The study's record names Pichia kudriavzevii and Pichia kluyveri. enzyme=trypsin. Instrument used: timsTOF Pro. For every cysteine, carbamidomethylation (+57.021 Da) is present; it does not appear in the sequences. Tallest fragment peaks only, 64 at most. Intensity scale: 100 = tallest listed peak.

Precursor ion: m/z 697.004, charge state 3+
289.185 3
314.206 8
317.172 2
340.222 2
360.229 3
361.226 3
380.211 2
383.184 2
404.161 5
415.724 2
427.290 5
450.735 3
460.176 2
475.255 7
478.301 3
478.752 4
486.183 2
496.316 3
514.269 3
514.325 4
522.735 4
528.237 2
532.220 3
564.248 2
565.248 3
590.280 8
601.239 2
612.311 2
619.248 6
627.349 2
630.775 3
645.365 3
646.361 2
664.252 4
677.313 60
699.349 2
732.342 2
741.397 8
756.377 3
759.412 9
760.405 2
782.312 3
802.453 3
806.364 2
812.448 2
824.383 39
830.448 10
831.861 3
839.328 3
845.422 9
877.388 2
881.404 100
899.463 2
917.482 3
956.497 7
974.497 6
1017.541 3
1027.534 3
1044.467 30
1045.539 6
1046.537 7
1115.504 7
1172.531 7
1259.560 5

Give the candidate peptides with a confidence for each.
{"TVLLSMGGASGAYGFSDDAAAK": "99%"}

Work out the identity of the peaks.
[(289.185, "y3"), (360.229, "y4"), (475.255, "y5"), (590.280, "y6"), (677.313, "y7"), (824.383, "y8"), (881.404, "y9"), (1044.467, "y10"), (522.735, "y10^2"), (1115.504, "y11"), (1172.531, "y12"), (1259.560, "y13"), (831.861, "y18^2"), (314.206, "b3"), (427.290, "b4"), (514.325, "b5"), (645.365, "b6"), (759.412, "b8"), (830.448, "b9"), (917.482, "b10"), (974.497, "b11"), (1045.539, "b12"), (806.364, "y8-18"), (496.316, "b5-18"), (627.349, "b6-18"), (741.397, "b8-18"), (899.463, "b10-18"), (956.497, "b11-18"), (1027.534, "b12-18"), (802.453, "a9"), (1017.541, "a12"), (1046.537, "b12 M+1")]

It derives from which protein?
chitinase (JL09_g2767, A0A099P1F8, Pichia kudriavzevii), residues 99 to 120; it is shared, with other genes numbering 3.

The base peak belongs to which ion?
The ion y9 accounts for m/z 881.404: the last 9 residues (GFSDDAAAK), charge 1+.